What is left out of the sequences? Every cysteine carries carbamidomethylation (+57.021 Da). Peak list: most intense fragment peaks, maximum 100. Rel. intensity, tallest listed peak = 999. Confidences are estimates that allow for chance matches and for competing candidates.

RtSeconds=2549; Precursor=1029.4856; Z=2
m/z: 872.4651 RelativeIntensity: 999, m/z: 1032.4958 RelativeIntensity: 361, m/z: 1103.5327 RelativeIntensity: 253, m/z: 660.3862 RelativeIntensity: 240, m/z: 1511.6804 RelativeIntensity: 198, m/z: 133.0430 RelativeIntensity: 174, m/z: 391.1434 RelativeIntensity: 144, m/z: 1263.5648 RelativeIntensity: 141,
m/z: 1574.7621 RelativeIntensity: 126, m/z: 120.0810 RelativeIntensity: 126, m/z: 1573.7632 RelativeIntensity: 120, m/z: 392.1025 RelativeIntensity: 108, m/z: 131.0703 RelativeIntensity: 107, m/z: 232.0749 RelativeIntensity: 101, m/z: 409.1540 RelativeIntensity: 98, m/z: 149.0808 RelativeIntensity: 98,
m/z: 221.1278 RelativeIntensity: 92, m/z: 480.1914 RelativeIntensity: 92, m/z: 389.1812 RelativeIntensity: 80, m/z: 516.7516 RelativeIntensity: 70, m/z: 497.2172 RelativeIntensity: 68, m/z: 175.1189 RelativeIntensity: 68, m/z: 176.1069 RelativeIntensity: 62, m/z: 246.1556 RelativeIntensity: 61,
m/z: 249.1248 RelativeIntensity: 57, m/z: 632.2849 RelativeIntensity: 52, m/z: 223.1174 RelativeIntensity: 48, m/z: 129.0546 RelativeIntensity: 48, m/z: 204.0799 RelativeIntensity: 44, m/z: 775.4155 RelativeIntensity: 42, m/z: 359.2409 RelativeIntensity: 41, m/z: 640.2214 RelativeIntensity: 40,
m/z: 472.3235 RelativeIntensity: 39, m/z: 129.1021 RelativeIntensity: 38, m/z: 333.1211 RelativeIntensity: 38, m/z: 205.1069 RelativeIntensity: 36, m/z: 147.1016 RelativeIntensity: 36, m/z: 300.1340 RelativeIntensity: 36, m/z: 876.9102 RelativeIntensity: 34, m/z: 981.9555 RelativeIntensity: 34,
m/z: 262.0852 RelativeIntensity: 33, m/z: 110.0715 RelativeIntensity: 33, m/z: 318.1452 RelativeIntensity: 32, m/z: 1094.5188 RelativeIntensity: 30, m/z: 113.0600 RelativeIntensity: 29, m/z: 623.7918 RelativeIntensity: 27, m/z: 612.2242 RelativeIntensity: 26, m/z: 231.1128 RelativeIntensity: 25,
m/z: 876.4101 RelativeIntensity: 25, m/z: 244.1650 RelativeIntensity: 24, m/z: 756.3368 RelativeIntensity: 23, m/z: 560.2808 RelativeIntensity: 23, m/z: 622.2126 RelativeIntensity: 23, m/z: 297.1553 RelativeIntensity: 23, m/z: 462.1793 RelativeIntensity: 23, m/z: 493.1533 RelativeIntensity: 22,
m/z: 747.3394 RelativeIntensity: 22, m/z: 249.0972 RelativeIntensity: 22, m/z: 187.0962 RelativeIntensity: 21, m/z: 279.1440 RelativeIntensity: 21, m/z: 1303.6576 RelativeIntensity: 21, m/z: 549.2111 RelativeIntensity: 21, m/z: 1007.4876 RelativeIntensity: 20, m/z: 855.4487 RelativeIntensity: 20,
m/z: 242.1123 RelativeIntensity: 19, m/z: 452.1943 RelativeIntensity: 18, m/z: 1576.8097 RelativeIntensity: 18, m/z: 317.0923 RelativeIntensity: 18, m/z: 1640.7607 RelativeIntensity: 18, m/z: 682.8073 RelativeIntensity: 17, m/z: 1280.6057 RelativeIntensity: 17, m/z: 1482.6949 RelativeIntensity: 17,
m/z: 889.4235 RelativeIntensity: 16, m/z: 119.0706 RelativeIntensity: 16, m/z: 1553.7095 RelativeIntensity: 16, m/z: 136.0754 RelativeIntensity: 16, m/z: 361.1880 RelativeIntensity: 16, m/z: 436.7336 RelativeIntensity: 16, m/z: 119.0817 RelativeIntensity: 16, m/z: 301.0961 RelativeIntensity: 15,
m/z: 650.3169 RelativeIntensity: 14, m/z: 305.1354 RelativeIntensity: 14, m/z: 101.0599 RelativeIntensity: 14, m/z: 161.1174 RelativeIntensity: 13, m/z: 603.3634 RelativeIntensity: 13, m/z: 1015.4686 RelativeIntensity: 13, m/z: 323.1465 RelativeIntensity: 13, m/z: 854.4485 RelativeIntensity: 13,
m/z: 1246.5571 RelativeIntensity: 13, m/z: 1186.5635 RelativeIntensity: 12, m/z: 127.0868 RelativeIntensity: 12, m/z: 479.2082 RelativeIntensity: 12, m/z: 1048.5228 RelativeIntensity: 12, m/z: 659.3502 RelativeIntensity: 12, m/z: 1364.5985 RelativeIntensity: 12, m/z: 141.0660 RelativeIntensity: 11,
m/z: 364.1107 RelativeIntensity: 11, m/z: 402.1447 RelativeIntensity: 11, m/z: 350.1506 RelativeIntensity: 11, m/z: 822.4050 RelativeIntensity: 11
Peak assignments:
mz,ion
872.47,y8
1032.50,y9
1103.53,y10
660.39,y6
1511.68,y13
133.04,imm C(cam)
391.14,int FTC-H2O
1263.56,y11
120.08,imm F
392.10,int CAC
232.07,int CA
409.15,int FTC
221.13,int FT-CO
480.19,int FTCA
516.75,y9²⁺
175.12,y1
246.16,y2
249.12,int FT
632.28,y11²⁺
204.08,int CA-CO
775.42,y7
359.24,y3
472.32,y4
333.12,int TCA
262.09,int TC
110.07,imm H
231.11,int FT-H2O
756.34,y13²⁺
493.15,int TCAC
747.34,y13-H2O²⁺
682.81,y12²⁺
603.36,y5
1015.47,y9-NH3
854.45,y8-H2O
1364.60,y12
Ranking:
* PHSPKFTCACPDGMLLAR, 99%
Chemical formula: C88H140N26O25S3; Intensity explained: 67%; Cleavages seen: 13 of 17; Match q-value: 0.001; Protein match: Low-density lipoprotein receptor (LDLR, P01130); Location: 689-706; Protein's organism: Homo sapiens; Neutral mass: 2056.957 Da; Specificity: one end was not made by the enzyme; Order not fixed by the main ion series: P1-K5

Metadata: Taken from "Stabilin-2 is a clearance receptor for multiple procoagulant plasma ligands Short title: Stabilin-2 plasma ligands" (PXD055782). The sample material stems from Homo sapiens. Sample details: material: cultured cells incubated with human plasma; treatment: human plasma and biotin (TurboID proximity labeling); extract: streptavidin pull-down of biotinylated proteins. Enzyme used for proteolysis: trypsin. Setup: Q Exactive, HCD.